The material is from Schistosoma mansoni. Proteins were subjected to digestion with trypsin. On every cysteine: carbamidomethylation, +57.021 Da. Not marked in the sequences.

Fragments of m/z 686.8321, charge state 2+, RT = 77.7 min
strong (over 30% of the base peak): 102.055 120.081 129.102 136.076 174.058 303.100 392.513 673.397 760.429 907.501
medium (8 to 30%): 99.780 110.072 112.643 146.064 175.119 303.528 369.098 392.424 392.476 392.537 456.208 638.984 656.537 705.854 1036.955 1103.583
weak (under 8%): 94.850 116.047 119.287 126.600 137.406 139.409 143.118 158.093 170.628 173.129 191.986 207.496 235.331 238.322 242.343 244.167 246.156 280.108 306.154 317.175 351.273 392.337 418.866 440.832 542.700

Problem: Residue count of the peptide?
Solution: The peptide has 11 residues.

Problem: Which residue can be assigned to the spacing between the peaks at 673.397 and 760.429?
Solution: Gap 87.032: serine (S), residue mass 87.032.

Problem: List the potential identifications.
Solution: [Acetyl]-MEYFSGTLNIR
Estimated probability: 99%

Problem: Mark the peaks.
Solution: 760.429 y7; 907.501 y8; 303.100 b2; 136.076 immonium Y; 174.058 b1; 120.081 immonium F; 102.055 immonium E; 673.397 y6; 146.064 a1; 175.119 y1; 158.093 y1-17

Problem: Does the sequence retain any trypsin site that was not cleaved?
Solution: None.

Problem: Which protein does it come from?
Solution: protein kinase C (A0A3Q0KLX8), residues 1 to 11.